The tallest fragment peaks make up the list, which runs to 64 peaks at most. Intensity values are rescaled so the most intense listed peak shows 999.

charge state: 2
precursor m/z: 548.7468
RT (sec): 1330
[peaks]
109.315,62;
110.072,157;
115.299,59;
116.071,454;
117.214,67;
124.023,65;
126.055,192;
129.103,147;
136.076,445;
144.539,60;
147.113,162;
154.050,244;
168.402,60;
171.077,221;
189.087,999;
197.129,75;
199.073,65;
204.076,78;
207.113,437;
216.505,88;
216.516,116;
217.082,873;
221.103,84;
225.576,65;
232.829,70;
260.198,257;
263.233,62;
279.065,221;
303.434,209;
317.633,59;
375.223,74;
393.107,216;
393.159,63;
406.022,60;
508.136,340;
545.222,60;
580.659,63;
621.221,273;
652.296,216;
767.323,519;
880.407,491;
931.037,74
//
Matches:
#1 SEIDM[Dioxidation]NDIK: strong
Formula: C43H73N11O20S
Mass error: +3.3 ppm
Share of listed intensity explained: 53%
Bonds covered: 6 of 8
Marked peaks: 147.113 (y1) | 260.198 (y2) | 375.223 (y3) | 652.296 (y5) | 767.323 (y6) | 880.407 (y7) | 217.082 (b2) | 129.103 (y1-H2O) | 199.073 (b2-H2O) | 189.087 (a2) | 279.065 (internal DM[Dioxidation]) | 393.107 (internal DM[Dioxidation]N) | 508.136 (internal DM[Dioxidation]ND)

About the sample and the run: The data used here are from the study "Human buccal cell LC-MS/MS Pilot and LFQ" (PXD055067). The sample was obtained from Homo sapiens. Experimental condition: material: buccal epithelial cells; clinical group: healthy control. Proteolysis: trypsin. Fragmentation by HCD; spectra measured on Q Exactive HF-X.